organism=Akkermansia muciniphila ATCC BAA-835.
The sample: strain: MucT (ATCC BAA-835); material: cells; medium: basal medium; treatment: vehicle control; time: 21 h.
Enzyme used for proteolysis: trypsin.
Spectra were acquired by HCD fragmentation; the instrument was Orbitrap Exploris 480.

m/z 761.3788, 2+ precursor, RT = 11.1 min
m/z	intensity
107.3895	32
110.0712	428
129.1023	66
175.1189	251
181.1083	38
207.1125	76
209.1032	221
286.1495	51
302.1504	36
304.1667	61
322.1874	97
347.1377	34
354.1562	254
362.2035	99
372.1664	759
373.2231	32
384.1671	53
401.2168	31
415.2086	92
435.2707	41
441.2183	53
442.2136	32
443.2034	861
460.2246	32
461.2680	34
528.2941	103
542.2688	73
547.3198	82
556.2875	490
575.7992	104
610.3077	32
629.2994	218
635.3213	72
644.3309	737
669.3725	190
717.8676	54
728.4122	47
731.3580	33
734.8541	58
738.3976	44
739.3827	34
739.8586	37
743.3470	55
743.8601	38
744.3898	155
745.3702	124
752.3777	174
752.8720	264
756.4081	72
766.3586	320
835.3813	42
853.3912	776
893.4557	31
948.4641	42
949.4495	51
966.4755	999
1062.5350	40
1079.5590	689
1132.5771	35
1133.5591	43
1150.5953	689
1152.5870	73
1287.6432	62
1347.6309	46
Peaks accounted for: {"imm H": 110.0712, "y1": 175.1189, "internal-HA-CO": 181.1083, "a2": 207.1125, "internal-HA": 209.1032, "y2-H2O": 286.1495, "internal-HAI": 322.1874, "b3-H2O": 354.1562, "b3": 372.1664, "a4": 415.2086, "internal-HAIL": 435.2707, "y3": 441.2183, "b4": 443.2034, "a5": 528.2941, "y4": 542.2688, "b5": 556.2875, "y10++": 575.7992, "y5": 629.2994, "y11-H2O++": 635.3213, "y11++": 644.3309, "b6": 669.3725, "y12++": 717.8676, "a7": 728.4122, "b7-H2O": 738.3976, "precursor-H2O++": 752.3777, "precursor-NH3++": 752.8720, "b7": 756.4081, "y6": 766.3586, "y7-H2O": 835.3813, "y7": 853.3912, "b8": 893.4557, "y8-H2O": 948.4641, "y8-NH3": 949.4495, "y8": 966.4755, "y9-NH3": 1062.5350, "y9": 1079.5590, "y10-H2O": 1132.5771, "y10-NH3": 1133.5591, "y10": 1150.5953, "y11": 1287.6432}
Leading candidate: SFHAILSHSTHER 0.99
Modified residues: none
Elemental formula: C66H100N22O20
Calculated mass: 1520.7484 Da
Mass error: -3.5 ppm
Matched intensity: 88%
Backbone bonds with an ion: 11 of 12
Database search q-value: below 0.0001
Neutral mass: 1520.743 Da
Order not fixed by the main ion series: H11-E12